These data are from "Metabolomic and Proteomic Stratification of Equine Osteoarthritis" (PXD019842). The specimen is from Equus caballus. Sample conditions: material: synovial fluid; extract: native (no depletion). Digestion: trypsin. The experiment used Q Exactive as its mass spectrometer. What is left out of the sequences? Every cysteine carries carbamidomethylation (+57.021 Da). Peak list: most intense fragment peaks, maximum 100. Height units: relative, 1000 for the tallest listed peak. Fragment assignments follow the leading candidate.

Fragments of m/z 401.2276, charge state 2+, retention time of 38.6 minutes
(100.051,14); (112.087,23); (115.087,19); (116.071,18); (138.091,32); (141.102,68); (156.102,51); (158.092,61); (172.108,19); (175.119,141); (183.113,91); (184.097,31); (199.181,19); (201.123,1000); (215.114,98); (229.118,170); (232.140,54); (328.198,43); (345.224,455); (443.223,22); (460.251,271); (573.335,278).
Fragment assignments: 175.119 = y1 +R; 232.140 = y2 +G; 345.224 = y3 +I; 460.251 = y4 +D; 573.335 = y5 +L; 229.118 = b2 +DL; 158.092 = y1-NH3; 215.114 = y2-NH3; 328.198 = y3-NH3; 443.223 = y4-NH3; 201.123 = a2; 112.087 = R-NH3 immonium
Ranking:
  DLLDIGR (prob. 0.99)
Elemental formula: C34H60N10O12 | Calculated monoisotopic mass: 800.4392 Da | Mass error: +1.8 ppm | Share of listed intensity explained: 88% | Bonds covered: 5 of 6 | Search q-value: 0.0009 | Taxon: Equus caballus | Observed mass: 800.441 Da